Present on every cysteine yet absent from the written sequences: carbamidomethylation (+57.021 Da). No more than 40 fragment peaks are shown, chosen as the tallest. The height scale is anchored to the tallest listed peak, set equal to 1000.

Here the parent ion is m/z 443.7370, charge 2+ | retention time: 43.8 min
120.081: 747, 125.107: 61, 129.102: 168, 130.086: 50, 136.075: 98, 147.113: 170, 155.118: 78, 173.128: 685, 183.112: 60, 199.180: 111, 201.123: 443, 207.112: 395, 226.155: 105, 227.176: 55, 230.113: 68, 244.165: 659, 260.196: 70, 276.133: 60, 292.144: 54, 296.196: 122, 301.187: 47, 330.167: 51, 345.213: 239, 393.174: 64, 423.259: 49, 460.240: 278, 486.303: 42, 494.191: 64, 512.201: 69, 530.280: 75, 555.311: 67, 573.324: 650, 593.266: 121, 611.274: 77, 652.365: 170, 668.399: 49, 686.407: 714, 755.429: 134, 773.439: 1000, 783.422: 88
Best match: SFTQYLK [90%]
Formula: C42H63N9O12 | Mass error: -0.2 ppm | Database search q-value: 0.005 | Residues whose order the peaks leave open: S1-F2, T3-Q4
Fragment ions:
120.081: 747 = immonium F, 125.107: 61 = none, 129.102: 168 = y1-H2O, 130.086: 50 = y1-NH3, 136.075: 98 = immonium Y, 147.113: 170 = y1, 155.118: 78 = none, 173.128: 685 = none, 183.112: 60 = none, 199.180: 111 = none, 201.123: 443 = none, 207.112: 395 = a2, 226.155: 105 = none, 227.176: 55 = none, 230.113: 68 = none, 244.165: 659 = none, 260.196: 70 = y2, 276.133: 60 = none, 292.144: 54 = none, 296.196: 122 = none, 301.187: 47 = none, 330.167: 51 = none, 345.213: 239 = none, 393.174: 64 = internal TQY, 423.259: 49 = y3, 460.240: 278 = none, 486.303: 42 = none, 494.191: 64 = none, 512.201: 69 = none, 530.280: 75 = none, 555.311: 67 = none, 573.324: 650 = none, 593.266: 121 = none, 611.274: 77 = none, 652.365: 170 = y5, 668.399: 49 = none, 686.407: 714 = none, 755.429: 134 = none, 773.439: 1000 = none, 783.422: 88 = none

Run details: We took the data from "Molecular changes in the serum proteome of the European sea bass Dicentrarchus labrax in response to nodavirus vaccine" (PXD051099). Material from Dicentrarchus labrax was analysed. The sample: material: blood serum. Digestion: trypsin. Acquisition instrument: Orbitrap Exploris 480.